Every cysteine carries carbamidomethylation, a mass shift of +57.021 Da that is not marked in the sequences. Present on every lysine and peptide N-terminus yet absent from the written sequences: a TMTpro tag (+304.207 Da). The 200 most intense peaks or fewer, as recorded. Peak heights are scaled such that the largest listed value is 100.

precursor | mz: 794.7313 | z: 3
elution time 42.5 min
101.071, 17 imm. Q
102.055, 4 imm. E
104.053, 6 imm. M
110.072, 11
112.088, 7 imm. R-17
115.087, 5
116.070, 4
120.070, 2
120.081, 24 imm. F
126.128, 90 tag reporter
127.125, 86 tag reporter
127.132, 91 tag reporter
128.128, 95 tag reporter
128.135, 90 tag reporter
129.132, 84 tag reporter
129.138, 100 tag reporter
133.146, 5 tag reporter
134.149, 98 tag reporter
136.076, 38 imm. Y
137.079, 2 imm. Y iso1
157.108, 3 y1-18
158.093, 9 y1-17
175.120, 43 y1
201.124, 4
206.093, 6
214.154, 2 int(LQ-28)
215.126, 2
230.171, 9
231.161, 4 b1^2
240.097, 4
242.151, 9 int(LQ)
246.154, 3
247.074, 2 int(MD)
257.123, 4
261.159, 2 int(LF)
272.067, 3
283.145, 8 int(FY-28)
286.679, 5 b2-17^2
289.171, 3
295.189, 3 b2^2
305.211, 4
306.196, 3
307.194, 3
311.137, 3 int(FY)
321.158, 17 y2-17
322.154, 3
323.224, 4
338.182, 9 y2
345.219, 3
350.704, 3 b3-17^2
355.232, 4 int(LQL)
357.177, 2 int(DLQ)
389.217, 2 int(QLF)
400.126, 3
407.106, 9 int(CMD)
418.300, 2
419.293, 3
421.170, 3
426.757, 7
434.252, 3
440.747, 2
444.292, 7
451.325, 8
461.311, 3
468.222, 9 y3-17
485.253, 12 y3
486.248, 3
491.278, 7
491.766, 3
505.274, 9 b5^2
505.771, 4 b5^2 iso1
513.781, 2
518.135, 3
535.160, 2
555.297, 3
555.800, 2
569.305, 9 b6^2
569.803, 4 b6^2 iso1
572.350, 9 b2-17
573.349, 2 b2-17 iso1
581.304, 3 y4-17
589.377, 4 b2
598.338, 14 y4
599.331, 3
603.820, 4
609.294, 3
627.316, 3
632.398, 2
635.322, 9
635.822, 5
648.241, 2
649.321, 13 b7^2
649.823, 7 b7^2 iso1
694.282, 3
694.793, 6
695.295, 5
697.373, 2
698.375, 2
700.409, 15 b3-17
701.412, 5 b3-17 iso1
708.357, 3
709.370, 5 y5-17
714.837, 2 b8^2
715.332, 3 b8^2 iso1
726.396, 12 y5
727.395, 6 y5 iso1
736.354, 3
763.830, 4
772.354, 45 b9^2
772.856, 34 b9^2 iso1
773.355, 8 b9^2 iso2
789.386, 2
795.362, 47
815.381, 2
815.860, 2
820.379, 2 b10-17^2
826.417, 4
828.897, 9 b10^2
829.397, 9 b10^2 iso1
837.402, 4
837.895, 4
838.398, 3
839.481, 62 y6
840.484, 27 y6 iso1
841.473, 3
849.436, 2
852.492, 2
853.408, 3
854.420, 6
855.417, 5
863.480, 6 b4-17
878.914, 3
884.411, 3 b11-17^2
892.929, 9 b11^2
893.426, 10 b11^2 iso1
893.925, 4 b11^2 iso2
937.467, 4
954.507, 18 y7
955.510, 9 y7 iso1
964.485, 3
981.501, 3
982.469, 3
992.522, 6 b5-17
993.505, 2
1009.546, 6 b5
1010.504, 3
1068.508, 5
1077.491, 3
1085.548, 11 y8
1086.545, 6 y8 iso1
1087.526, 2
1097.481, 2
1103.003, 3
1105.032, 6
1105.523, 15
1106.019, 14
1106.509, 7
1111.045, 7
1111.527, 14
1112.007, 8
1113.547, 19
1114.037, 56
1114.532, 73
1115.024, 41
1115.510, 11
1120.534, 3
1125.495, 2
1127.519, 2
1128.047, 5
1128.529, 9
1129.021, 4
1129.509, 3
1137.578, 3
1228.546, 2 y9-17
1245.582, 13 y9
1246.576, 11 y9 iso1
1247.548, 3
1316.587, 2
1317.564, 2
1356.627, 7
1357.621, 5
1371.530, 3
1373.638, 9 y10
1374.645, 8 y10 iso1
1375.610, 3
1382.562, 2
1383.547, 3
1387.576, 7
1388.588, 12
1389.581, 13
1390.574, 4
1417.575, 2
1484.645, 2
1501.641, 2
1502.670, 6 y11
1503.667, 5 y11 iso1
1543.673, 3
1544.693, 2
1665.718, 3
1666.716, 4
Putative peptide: RQQYEQCMDLQLFYR
Reliability: secure
Modifications: only the fixed ones; Molecular formula: C98[13C]7H161N27[15N]2O30S2; Precursor error: +5.9 ppm; Backbone bonds with an ion: 13 of 14; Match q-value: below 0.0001; Protein: Spectrin alpha chain, non-erythrocytic 1 (Sptan1, P16546); Measured neutral mass: 2381.172 Da; Order taken from the database: Q3-Y4

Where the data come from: Taxonomy: Mus musculus. The sample: material: medial prefrontal cortex. enzyme=trypsin. The instrument used was Orbitrap Fusion Lumos.